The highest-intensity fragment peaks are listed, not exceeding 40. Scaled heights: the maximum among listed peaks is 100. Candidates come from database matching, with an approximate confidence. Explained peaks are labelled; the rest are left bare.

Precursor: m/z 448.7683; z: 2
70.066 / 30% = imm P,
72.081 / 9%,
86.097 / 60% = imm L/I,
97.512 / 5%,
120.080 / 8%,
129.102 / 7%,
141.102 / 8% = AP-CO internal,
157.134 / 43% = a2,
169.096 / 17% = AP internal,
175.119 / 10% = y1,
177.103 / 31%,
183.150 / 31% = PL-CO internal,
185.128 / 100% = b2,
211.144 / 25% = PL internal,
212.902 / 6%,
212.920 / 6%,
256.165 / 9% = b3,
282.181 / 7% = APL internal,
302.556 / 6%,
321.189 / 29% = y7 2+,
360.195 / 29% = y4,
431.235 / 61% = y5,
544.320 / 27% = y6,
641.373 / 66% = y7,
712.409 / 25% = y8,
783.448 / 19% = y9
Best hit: IAAPLAGGAR (0.99)
Mods: none
Formula: C39H69N13O11
Intensity explained: 88%
Observed mass: 895.522 Da
Residues whose order the peaks leave open: G7-A9

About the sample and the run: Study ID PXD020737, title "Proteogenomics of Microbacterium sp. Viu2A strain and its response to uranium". The origin of the sample is Microbacterium sp. Experimental condition: strain: Viu2A. Proteins were proteolysed with trypsin. Which instrument? Q Exactive HF.